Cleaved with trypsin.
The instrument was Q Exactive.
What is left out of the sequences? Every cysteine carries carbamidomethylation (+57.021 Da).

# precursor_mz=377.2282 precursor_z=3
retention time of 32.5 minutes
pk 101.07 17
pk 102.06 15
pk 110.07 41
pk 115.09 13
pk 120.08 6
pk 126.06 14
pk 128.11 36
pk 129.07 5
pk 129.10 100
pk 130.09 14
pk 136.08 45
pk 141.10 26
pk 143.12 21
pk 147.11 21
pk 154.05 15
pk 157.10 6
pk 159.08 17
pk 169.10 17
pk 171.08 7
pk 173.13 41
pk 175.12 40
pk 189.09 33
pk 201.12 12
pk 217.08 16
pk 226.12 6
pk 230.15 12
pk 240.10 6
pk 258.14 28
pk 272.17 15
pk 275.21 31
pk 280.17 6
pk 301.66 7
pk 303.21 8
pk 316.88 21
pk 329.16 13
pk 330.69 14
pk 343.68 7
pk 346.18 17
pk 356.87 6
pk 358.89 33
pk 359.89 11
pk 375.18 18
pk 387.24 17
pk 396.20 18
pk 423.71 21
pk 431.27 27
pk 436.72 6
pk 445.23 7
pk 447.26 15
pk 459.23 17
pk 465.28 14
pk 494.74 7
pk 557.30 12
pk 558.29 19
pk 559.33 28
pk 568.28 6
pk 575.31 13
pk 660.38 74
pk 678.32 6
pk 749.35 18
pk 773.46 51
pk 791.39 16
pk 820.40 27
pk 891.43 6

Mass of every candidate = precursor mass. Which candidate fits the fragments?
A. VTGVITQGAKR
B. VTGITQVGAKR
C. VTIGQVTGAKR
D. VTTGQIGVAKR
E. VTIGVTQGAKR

The answer is VTGVITQGAKR, option A. Matched b and y ions stand at 12 for A, 6 for B, 5 for C, 4 for D and 9 for E.

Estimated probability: 0.99
Ions assigned:
660.38 → y6
773.46 → y7
173.13 → a2
175.12 → y1
559.33 → y5
258.14 → b3
431.27 → y4
101.07 → imm(Q)
387.24 → y7 2+
330.69 → y6 2+
465.28 → y9 2+
201.12 → b2
303.21 → y2
280.17 → y5 2+